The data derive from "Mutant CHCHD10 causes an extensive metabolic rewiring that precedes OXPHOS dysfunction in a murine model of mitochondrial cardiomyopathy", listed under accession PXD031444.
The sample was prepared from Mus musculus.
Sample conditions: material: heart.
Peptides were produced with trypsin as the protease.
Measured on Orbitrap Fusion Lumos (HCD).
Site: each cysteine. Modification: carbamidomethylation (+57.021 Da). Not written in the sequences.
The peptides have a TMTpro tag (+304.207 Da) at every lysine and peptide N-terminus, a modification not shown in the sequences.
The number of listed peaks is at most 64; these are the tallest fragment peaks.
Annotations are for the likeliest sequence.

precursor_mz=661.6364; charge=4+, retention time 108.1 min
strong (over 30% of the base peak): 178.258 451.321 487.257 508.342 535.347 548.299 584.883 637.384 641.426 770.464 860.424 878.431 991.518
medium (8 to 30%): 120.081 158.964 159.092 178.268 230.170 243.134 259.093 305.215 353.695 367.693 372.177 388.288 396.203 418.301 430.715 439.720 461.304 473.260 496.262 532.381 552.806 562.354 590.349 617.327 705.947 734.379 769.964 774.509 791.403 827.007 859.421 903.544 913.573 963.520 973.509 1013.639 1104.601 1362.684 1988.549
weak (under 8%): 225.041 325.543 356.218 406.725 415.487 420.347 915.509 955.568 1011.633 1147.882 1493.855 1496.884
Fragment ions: 159.092 -> immonium W, 243.134 -> internal LE, 259.093 -> internal EE, 305.215 -> cleaved tag, 356.218 -> internal LLE, 372.177 -> internal LEE, 451.321 -> y1, 508.342 -> y2, 532.381 -> internal VK, 535.347 -> y4 2+, 548.299 -> b2, 562.354 -> internal KE, 584.883 -> y5 2+, 637.384 -> y3, 641.426 -> y6 2+, 705.947 -> y7 2+, 734.379 -> b3, 770.464 -> y8 2+, 774.509 -> internal ELVK, 791.403 -> b4, 827.007 -> y9 2+, 860.424 -> b5-H2O, 878.431 -> b5, 955.568 -> y12 2+, 963.520 -> a6, 973.509 -> b6-H2O, 991.518 -> b6, 1104.601 -> b7, 1362.684 -> b9
Candidates:
1) NEWGSLLEELVKEGK | confident
Modifications: only the fixed ones
Theoretical neutral mass: 2642.5101 Da
Explained intensity: 62%
Cleavages seen: 13 of 14
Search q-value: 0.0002
Species: Mus musculus